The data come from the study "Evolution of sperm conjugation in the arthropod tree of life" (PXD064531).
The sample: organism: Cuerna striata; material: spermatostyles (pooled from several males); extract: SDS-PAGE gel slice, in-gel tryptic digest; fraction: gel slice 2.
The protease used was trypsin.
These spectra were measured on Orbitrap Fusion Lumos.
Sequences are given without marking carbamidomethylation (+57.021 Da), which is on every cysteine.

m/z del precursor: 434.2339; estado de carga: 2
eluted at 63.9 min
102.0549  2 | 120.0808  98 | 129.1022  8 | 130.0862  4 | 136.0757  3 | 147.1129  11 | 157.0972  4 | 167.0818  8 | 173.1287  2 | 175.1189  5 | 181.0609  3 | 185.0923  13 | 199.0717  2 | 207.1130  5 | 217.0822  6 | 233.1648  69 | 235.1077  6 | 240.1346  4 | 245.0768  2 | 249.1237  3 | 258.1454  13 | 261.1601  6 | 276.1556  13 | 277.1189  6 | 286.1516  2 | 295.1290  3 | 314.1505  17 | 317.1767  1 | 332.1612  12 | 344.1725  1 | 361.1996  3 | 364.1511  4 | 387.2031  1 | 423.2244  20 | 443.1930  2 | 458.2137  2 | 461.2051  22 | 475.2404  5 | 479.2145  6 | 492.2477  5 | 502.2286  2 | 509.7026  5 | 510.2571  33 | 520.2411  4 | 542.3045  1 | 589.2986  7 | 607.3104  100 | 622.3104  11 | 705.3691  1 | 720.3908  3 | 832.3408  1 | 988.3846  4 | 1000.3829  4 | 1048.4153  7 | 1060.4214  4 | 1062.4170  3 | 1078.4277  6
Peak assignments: 607.3104 [y5], 120.0808 [imm(F)], 233.1648 [a2], 510.2571 [y4], 461.2051 [internal PSFE], 423.2244 [y3], 314.1505 [internal PSF-18], 185.0923 [internal PS], 258.1454 [y2-18], 276.1556 [y2], 332.1612 [internal PSF], 147.1129 [y1], 167.0818 [internal PS-18], 129.1022 [y1-18], 589.2986 [y5-18], 235.1077 [internal SF], 277.1189 [internal FE], 261.1601 [b2], 207.1130 [internal SF-28], 492.2477 [y4-18], 157.0972 [internal PS-28], 364.1511 [internal SFE], 130.0862 [y1-17], 249.1237 [internal FE-28], 720.3908 [y6], 102.0549 [imm(E)]
Sequence: FLPSFEK (prob. 99%)
Modified residues: none; Calculated mass: 866.4538 Da; Error: -0.6 ppm; Matched intensity: 82%; Bond coverage: 6 of 6; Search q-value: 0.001; Protein: Peptidase M13 N-terminal domain-containing protein (g.19840, A0A1B6G491); Location: 199-205; Neutral mass: 866.453 Da